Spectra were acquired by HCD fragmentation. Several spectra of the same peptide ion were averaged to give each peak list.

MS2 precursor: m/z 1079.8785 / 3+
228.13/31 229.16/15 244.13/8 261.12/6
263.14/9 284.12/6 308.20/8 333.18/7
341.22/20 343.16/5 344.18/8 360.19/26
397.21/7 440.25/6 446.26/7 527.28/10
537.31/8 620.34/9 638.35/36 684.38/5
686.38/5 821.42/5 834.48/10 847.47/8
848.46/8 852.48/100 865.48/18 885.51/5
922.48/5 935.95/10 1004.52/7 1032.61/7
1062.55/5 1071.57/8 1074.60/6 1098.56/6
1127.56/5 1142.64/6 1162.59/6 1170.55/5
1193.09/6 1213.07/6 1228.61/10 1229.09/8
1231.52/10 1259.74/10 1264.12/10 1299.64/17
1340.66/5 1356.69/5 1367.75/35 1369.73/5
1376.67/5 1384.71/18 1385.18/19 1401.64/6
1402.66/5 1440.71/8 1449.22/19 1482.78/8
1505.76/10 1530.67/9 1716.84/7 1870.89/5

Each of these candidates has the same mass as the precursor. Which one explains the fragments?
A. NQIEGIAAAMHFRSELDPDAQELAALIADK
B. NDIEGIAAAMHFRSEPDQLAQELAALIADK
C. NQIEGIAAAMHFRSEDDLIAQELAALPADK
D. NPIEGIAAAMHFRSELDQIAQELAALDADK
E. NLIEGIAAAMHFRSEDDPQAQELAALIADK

NLIEGIAAAMHFRSEDDPQAQELAALIADK (E). b and y ions matched to peaks: 4 for A, 5 for B, 2 for C, 1 for D and 19 for E.

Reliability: very strong
Peak assignments: [(333.18, "y3+"), (446.26, "y4+"), (1142.64, "y11+"), (1367.75, "y13+"), (684.38, "y13++"), (1482.78, "y14+"), (1127.56, "y20++"), (1193.09, "y21++"), (1228.61, "y22++"), (1264.12, "y23++"), (1299.64, "y24++"), (1384.71, "y26++"), (1449.22, "y27++"), (1505.76, "y28++"), (228.13, "b2+"), (341.22, "b3+"), (527.28, "b5+"), (1870.89, "b17+"), (935.95, "b17++"), (244.13, "y2-H2O+"), (1440.71, "y27-NH3++"), (1229.09, "y22++ isotope")]